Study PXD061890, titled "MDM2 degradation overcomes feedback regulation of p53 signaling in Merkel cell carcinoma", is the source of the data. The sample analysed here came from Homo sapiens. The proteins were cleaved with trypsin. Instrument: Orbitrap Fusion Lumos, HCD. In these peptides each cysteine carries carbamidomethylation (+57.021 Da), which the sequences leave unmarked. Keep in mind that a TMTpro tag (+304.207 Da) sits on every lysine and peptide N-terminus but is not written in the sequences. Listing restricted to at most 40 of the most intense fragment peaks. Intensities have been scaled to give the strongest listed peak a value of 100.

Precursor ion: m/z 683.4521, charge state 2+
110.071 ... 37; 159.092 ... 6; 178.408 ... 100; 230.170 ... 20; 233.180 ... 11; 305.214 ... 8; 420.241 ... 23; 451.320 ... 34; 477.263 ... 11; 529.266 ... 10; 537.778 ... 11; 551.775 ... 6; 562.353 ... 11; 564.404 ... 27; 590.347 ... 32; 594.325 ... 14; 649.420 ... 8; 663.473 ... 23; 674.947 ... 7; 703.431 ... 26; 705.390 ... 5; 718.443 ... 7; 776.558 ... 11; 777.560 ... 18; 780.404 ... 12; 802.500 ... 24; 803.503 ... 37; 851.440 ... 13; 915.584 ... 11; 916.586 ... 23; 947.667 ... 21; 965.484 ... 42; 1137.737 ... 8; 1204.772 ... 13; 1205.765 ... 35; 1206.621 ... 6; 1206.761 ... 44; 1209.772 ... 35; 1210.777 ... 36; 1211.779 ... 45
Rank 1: DGIIVLK
Reliability: 99%
PTMs: only the fixed ones | Monoisotopic mass: 1364.8888 Da | Precursor error: +0.6 ppm | Matched intensity: 28% | Protein's organism: Homo sapiens | Neutral mass: 1364.890 Da
Peak labels: 451.320 is y1, 590.347 is b3, 564.404 is y2, 703.431 is b4, 802.500 is b5, 663.473 is y3, 420.241 is b1, 776.558 is y4, 477.263 is b2, 562.353 is a3, 915.584 is b6, 305.214 is tag ion